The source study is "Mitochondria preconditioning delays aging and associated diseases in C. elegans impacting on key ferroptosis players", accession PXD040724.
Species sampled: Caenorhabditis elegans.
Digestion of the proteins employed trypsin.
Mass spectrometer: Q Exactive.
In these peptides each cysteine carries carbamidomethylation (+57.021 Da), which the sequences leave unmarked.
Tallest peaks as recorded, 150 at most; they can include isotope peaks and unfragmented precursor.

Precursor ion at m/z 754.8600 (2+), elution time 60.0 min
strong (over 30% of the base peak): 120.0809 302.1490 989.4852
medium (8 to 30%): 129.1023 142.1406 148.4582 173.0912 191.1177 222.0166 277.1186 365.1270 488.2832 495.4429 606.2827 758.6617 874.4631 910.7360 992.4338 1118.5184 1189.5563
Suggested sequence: ATFAEDGTVEVNGAK [probable]
Mods: none
Elemental formula: C64H101N17O25
Backbone bonds with an ion: 6 of 14
Source protein: Glutathione reductase, mitochondrial (gsr-1, Q93379)
Protein positions: 130-144
Protein's organism: Caenorhabditis elegans
Measured neutral mass: 1507.705 Da
Order not shown by the fragments: A1-T2, G7-E10, V11-K15
Fragment annotation: 120.0809 F immonium, 129.1023 y1-H2O, 173.0912 b2, 302.1490 b3-H2O, 488.2832 y5, 874.4631 y9, 989.4852 y10, 1118.5184 y11, 1189.5563 y12